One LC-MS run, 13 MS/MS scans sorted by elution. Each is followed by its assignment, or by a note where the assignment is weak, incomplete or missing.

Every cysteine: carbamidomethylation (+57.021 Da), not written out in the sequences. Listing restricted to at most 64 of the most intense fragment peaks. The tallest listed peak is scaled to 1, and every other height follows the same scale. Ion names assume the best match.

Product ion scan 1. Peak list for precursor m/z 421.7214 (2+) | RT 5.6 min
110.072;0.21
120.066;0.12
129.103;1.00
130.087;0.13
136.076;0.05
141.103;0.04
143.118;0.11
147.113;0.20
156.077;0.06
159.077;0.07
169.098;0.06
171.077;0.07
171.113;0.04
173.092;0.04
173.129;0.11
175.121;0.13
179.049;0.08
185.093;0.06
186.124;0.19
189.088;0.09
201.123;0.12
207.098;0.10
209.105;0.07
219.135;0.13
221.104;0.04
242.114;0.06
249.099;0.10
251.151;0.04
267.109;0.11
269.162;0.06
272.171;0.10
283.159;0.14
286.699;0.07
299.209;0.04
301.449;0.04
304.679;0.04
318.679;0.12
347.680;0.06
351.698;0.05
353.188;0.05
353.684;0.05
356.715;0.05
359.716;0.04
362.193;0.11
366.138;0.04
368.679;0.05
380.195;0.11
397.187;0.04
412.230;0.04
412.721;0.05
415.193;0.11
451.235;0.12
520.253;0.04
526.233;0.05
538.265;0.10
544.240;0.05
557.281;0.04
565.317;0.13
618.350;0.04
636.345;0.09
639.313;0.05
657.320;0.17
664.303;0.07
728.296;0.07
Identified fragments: 120.066 y1+ +T, 207.098 y2+ +S, 415.193 y4+ +HA, 544.240 y5+ +E, 657.320 y6+ +L, 186.124 b2+ +GK, 299.209 b3+ +L, 565.317 b5+ +EH, 283.159 b5++, 636.345 b6+ +A, 318.679 b6++, 362.193 b7++ +S, 189.088 y2-H2O+, 397.187 y4-H2O+, 526.233 y5-H2O+, 639.313 y6-H2O+, 169.098 b2-NH3+, 353.188 b7-H2O++, 353.684 b7-NH3++, 412.721 p-H2O++, 380.195 LEH internal, 110.072 imm. H
Proposed sequence: GKLEHAST
Est. probability: 99%

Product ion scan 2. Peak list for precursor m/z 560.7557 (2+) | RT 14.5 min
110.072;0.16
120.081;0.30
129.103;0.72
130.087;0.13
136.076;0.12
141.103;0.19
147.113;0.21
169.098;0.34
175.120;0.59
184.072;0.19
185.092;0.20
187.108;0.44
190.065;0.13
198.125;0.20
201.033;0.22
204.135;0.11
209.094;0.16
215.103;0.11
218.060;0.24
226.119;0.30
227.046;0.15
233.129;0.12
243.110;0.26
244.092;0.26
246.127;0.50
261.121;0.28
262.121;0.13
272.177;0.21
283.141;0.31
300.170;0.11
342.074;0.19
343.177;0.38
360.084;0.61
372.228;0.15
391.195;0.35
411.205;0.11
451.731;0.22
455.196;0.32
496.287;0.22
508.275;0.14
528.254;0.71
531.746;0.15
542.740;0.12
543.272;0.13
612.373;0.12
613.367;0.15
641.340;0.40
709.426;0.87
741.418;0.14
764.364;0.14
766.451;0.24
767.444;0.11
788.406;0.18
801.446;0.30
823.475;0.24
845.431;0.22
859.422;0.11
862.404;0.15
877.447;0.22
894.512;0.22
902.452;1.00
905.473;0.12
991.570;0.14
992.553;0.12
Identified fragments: 175.120 y1+ +R, 391.195 y3+ +TD, 528.254 y4+ +H, 641.340 y5+ +L, 788.406 y6+ +F, 845.431 y7+ +G, 902.452 y8+ +G, 451.731 y8++, 531.746 y9++ +C, 218.060 b2+ +GC, 190.065 a2+, 262.121 GGF internal, 110.072 imm. H, 120.081 imm. F
Proposed sequence: GCGGFLHTDR as its M+1 isotope
Est. probability: 99%
Protein's organism: Danio rerio

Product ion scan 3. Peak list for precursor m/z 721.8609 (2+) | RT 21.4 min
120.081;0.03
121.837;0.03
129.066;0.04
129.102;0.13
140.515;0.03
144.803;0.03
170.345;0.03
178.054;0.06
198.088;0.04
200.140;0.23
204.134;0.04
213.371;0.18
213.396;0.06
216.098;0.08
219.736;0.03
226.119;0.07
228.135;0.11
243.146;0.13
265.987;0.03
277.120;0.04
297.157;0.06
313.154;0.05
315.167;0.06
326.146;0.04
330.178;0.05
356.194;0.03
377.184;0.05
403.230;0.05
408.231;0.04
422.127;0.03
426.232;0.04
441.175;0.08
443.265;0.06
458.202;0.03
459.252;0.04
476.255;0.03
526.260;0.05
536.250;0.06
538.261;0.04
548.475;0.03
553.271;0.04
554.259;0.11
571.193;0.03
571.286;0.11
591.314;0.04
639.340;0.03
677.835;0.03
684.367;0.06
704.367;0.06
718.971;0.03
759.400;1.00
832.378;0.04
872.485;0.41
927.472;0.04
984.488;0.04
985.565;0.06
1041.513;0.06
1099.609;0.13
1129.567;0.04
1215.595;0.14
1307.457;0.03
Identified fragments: 759.400 y7+, 927.472 y9+ +PA, 984.488 y10+ +G, 1041.513 y11+ +G, 1215.595 y13+ +SS, 228.135 b2+ +NI, 315.167 b3+ +S, 129.102 y1-H2O+, 459.252 y4-NH3+, 297.157 b3-H2O+, 200.140 a2+, 226.119 GPA internal
Proposed sequence: NISSGGPAPEGITDK
Est. probability: 85%
Protein's organism: Danio rerio

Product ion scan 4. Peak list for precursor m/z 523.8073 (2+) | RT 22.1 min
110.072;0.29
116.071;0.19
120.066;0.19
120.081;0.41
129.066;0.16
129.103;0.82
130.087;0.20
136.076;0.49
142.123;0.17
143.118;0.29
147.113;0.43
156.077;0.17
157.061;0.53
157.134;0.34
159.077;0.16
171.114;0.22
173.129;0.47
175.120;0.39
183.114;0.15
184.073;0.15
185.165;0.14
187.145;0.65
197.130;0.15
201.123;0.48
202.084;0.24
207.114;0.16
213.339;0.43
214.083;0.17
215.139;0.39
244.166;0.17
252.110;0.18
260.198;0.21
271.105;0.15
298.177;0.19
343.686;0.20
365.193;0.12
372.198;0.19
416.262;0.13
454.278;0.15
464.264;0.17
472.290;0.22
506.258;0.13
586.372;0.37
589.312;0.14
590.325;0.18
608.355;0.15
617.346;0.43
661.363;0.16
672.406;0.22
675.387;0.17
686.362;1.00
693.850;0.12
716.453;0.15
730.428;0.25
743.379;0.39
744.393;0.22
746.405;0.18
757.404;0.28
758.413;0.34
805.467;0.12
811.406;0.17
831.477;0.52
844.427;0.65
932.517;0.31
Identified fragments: 147.113 y1+ +K, 260.198 y2+ +I, 454.278 y4+ +GH, 617.346 y5+ +Y, 730.428 y6+ +L, 831.477 y7+ +T, 932.517 y8+ +T, 215.139 b2+ +IT, 129.103 y1-H2O+, 130.087 y1-NH3+, 197.130 b2-H2O+, 298.177 b3-H2O+, 187.145 a2+, 110.072 imm. H, 136.076 imm. Y
Proposed sequence: ITTLYGHIK as its M+1 isotope
Est. probability: 99%
Protein's organism: Danio rerio

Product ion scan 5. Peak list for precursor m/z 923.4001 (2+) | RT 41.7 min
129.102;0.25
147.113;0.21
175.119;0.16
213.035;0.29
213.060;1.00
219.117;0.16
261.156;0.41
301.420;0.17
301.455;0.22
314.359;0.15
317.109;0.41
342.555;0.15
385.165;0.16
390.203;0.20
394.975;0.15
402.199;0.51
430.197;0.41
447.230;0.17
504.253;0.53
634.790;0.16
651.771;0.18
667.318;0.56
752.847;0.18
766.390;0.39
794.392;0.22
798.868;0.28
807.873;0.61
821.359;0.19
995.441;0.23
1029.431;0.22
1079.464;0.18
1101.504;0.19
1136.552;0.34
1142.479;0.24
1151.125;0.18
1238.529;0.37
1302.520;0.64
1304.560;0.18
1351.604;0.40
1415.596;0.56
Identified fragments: 175.119 y1+ +R, 390.203 y3+ +TN, 447.230 y4+ +G, 504.253 y5+ +G, 667.318 y6+ +Y, 766.390 y7+ +V, 995.441 y9+ +ND, 1142.479 y10+ +M[Oxidation], 1302.520 y11+ +C, 651.771 y11++, 1415.596 y12+ +L, 317.109 b4+, 430.197 b5+ +I, 1238.529 y11-CH4SO+, 1351.604 y12-CH4SO+, 402.199 a5+
Proposed sequence: SGDGILCM[Oxidation]NDVYGGTNR as its M+1 isotope
Est. probability: 99%
Protein's organism: Danio rerio

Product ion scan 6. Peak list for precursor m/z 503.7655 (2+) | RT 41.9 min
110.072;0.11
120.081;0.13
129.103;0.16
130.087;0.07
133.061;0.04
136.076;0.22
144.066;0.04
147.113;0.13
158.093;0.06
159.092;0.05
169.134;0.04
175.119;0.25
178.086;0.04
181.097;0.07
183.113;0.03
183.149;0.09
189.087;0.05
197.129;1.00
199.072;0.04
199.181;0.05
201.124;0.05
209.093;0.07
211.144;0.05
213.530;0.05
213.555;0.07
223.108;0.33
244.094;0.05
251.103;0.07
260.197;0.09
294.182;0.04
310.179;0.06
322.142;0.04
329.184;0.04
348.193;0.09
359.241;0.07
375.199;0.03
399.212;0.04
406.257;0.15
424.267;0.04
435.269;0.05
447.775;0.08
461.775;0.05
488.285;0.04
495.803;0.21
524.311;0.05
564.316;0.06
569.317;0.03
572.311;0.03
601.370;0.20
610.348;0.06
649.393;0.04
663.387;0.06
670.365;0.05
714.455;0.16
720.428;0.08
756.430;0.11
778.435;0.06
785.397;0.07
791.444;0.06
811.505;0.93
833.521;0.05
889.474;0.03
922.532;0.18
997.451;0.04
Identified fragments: 147.113 y1+ +K, 310.179 y2+ +Y, 572.311 y4+ +YV, 756.430 y6+ +AI, 251.103 b2+ +SY, 322.142 b3+ +A, 129.103 y1-H2O+, 130.087 y1-NH3+, 223.108 a2+, 136.076 imm. Y
Proposed sequence: SYAIYVYK
Est. probability: 70%

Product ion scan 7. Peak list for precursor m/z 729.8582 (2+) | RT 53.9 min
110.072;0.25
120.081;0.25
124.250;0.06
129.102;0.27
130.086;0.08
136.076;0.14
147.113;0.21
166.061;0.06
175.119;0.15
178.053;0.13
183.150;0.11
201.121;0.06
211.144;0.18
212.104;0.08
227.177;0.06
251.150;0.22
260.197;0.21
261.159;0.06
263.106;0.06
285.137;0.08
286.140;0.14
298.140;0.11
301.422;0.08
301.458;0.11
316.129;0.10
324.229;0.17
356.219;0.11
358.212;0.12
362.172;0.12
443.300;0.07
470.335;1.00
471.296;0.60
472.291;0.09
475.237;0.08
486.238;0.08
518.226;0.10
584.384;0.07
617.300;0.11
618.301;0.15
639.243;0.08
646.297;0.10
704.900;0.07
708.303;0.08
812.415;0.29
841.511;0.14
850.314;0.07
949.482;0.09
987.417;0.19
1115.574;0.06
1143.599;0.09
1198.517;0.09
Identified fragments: 147.113 y1+ +K, 260.197 y2+ +I, 471.296 y4+ +PN, 812.415 y7+ +PED, 949.482 y8+ +H, 475.237 y8++, 263.106 b2+ +FD, 362.172 b3+ +V, 646.297 b5+ +FH, 987.417 b8+ +PED, 1198.517 b10+ +PN, 129.102 y1-H2O+, 130.086 y1-NH3+, 618.301 a5+, 110.072 imm. H, 120.081 imm. F
Proposed sequence: FDVFHPEDPNIK as its M+1 isotope
Est. probability: 99%
Protein's organism: Danio rerio

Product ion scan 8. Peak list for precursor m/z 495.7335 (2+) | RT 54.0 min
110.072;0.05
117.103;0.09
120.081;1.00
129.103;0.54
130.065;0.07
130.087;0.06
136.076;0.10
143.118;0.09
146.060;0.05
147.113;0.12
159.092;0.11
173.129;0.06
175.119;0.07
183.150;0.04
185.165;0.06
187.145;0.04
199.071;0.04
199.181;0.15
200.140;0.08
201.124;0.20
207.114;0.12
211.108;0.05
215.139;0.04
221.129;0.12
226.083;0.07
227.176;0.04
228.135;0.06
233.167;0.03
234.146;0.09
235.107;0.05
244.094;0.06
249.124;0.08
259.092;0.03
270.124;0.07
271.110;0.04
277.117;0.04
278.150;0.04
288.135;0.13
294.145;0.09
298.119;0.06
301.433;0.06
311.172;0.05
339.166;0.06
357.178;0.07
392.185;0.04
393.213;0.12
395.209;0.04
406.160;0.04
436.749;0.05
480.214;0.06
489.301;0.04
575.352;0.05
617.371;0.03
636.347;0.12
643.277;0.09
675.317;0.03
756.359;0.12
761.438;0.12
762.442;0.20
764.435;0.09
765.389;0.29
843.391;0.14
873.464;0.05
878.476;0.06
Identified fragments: 147.113 y1+ +K, 234.146 y2+ +S, 480.214 y4+ +DM, 643.277 y5+ +Y, 756.359 y6+ +L, 843.391 y7+ +S, 235.107 b2+ +FS, 129.103 y1-H2O+, 130.087 y1-NH3+, 207.114 a2+, 392.185 LYD internal, 120.081 imm. F, 136.076 imm. Y
Proposed sequence: FSLYDMSK
Est. probability: 90%
Protein's organism: Danio rerio

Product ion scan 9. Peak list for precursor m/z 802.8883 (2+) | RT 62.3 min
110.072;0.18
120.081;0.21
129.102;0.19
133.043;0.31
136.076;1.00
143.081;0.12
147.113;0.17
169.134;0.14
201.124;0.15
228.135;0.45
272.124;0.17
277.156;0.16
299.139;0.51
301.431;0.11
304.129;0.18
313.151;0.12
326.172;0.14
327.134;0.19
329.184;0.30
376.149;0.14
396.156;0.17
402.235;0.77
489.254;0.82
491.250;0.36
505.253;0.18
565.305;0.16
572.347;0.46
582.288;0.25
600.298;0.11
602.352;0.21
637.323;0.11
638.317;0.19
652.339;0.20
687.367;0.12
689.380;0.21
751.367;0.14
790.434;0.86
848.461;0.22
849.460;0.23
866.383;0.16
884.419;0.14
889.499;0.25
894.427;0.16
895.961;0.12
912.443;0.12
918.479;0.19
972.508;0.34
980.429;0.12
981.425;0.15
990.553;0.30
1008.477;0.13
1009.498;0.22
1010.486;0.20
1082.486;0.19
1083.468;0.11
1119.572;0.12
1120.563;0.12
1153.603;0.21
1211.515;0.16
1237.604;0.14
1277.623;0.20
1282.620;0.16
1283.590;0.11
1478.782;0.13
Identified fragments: 147.113 y1+ +K, 572.347 y5+, 687.367 y6+ +D, 972.508 y9+ +GLD, 1119.572 y10+ +F, 1277.623 y12+ +SA, 327.134 b2+ +YY, 129.102 y1-H2O+, 396.156 b3-H2O+, 299.139 a2+, 329.184 SLQ internal, 120.081 imm. F, 136.076 imm. Y
Proposed sequence: YYSAFGLDDPSLQK as its M+1 isotope
Est. probability: 85%
Protein's organism: Danio rerio

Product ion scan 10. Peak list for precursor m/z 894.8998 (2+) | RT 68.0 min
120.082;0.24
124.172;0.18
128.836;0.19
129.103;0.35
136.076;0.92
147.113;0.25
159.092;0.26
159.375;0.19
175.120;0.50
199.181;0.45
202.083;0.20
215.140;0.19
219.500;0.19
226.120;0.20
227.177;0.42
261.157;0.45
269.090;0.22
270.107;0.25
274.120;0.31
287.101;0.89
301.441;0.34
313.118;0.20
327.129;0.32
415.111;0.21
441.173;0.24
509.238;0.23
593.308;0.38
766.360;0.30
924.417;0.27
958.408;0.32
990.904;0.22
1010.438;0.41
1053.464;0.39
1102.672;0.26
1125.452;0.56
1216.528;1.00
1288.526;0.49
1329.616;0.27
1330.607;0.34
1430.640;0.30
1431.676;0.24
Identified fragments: 147.113 y1+ +K, 261.157 y2+ +N, 924.417 y7+, 1053.464 y8+ +E, 1216.528 y9+ +Y, 1329.616 y10+ +L, 1430.640 y11+ +T, 287.101 b3+ +DNG, 129.103 y1-H2O+, 269.090 b3-H2O+, 441.173 b5-H2O+, 202.083 a2+, 215.140 TL internal, 274.120 SW internal, 120.082 imm. F, 136.076 imm. Y, 159.092 imm. W
Proposed sequence: DNGATLYENEFSWNK as its M+1 isotope
Est. probability: 99%
Protein's organism: Danio rerio

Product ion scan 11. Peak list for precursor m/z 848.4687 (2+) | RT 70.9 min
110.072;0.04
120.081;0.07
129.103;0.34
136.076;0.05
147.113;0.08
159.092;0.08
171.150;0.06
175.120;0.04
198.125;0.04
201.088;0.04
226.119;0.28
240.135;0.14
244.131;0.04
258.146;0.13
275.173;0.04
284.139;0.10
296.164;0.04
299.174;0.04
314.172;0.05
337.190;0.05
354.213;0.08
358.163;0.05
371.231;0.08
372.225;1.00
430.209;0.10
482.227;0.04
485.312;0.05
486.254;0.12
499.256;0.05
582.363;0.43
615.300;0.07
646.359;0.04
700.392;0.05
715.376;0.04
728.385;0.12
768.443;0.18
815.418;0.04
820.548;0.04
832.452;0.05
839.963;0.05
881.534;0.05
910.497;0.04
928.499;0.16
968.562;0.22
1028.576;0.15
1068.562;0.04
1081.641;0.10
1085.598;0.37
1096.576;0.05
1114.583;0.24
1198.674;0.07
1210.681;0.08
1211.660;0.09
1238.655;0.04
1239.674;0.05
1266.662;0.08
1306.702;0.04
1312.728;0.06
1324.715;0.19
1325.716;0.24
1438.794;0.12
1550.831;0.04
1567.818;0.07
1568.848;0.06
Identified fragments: 147.113 y1+ +K, 275.173 y2+ +Q, 372.225 y3+ +P, 485.312 y4+ +L, 582.363 y5+ +P, 768.443 y6+ +W, 881.534 y7+ +L, 968.562 y8+ +S, 1081.641 y9+ +I, 1210.681 y10+ +E, 1325.716 y11+ +D, 1438.794 y12+ +L, 258.146 b2+ +KE, 371.231 b3+ +L, 486.254 b4+ +D, 615.300 b5+ +E, 728.385 b6+ +I, 815.418 b7+ +S, 928.499 b8+ +L, 1114.583 b9+ +W, 1324.715 b11+ +PL, 129.103 y1-H2O+, 354.213 y3-H2O+, 1550.831 y13-NH3+, 240.135 b2-H2O+, 910.497 b8-H2O+, 1096.576 b9-H2O+, 1306.702 b11-H2O+, 700.392 a6+, 839.963 p-NH3++, 198.125 PQ-CO internal, 226.119 PQ internal, 284.139 WP internal, 358.163 ELD internal, 159.092 imm. W
Proposed sequence: KELDEISLWPLPQK
Est. probability: 99%
Protein's organism: Danio rerio

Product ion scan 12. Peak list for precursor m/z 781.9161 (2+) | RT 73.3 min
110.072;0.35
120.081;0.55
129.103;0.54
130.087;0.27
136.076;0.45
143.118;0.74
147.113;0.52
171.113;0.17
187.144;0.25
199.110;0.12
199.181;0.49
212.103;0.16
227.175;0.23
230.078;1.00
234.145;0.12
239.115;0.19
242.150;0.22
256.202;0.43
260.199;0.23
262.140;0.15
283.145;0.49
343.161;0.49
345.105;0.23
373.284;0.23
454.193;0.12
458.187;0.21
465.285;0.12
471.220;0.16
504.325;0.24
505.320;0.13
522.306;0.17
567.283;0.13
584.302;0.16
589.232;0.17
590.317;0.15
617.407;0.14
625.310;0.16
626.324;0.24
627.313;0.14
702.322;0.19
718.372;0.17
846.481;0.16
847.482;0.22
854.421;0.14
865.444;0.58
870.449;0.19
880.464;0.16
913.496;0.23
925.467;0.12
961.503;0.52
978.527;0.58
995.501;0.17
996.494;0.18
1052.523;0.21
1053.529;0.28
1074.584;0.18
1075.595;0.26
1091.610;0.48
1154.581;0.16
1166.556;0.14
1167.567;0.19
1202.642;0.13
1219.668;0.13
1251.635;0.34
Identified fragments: 147.113 y1+ +K, 234.145 y2+ +S, 590.317 y5+ +NLE, 718.372 y6+ +Q, 865.444 y7+ +F, 978.527 y8+ +I, 1091.610 y9+ +L, 1219.668 y10+ +Q, 230.078 b2+ +DN, 343.161 b3+ +L, 471.220 b4+ +Q, 584.302 b5+ +L, 129.103 y1-H2O+, 130.087 y1-NH3+, 961.503 y8-NH3+, 1074.584 y9-NH3+, 1202.642 y10-NH3+, 454.193 b4-NH3+, 567.283 b5-NH3+, 120.081 imm. F, 1075.595 y9-NH3+ M+1
Proposed sequence: DNLQLIFQNLESK as its M+1 isotope
Est. probability: 99%
Protein's organism: Danio rerio

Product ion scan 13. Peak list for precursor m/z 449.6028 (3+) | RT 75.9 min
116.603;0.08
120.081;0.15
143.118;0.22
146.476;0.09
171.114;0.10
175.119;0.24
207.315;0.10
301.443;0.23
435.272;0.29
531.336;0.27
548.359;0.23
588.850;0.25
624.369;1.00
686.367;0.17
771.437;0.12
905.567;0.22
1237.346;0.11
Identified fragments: 175.119 y1+ +R, 435.272 y3+ +FI, 548.359 y4+ +L, 905.567 y7+ +PFL, 531.336 y8++ +R, 588.850 y9++ +D, 624.369 y10++ +A, 171.114 b2+ +VA, 686.367 b6+, 143.118 a2+, 120.081 imm. F
Proposed sequence: VADRPFLLFIR
Est. probability: 99%
Protein's organism: Danio rerio

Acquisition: The sample was obtained from Danio rerio. Digestion protease: trypsin. MS/MS on Q Exactive HF, fragmentation by HCD.